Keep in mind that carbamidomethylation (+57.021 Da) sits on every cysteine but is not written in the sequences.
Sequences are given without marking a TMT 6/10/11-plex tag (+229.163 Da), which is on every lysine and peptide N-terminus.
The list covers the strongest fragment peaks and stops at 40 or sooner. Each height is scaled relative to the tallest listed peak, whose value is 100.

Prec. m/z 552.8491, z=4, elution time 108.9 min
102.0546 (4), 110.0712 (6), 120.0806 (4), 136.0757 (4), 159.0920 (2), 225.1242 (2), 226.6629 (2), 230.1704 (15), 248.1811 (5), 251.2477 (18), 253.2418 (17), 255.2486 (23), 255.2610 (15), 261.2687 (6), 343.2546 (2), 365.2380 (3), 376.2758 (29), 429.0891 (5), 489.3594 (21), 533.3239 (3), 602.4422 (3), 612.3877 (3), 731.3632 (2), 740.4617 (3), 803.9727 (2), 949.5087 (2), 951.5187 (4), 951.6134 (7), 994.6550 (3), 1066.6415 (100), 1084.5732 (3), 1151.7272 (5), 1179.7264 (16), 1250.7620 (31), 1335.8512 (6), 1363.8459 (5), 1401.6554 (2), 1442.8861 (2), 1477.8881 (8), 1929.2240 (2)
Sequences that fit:
  LHKNDIAINELIK (0.99)
Modifications: only the fixed ones; Precursor mass error: +2.8 ppm; Bond coverage: 10 of 12; Measured neutral mass: 2207.367 Da; Order taken from the database: H2-N4
Matched peaks:
- y1, 376.2758
- y2, 489.3594
- y3, 602.4422
- b1, 343.2546
- b4, 951.6134
- b5, 1066.6415
- b6, 1179.7264
- b7, 1250.7620
- b8, 1363.8459
- b9, 1477.8881
- b10 2+, 803.9727
- a6, 1151.7272
- a8, 1335.8512
- imm E, 102.0546
- imm H, 110.0712
- whole tag, 230.1704

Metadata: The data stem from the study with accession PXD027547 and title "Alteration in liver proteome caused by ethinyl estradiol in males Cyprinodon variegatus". The analysed material came from Cyprinodon variegatus. Sample details: run type: fraction series; material: liver; sex: male; TMT mix: 5 ethinyl estradiol 100 ng/L pools and 5 solvent control (DMSO) pools; time: 7 days exposure. Protein digestion was performed with trypsin. The mass spectrometer was LTQ Orbitrap Elite.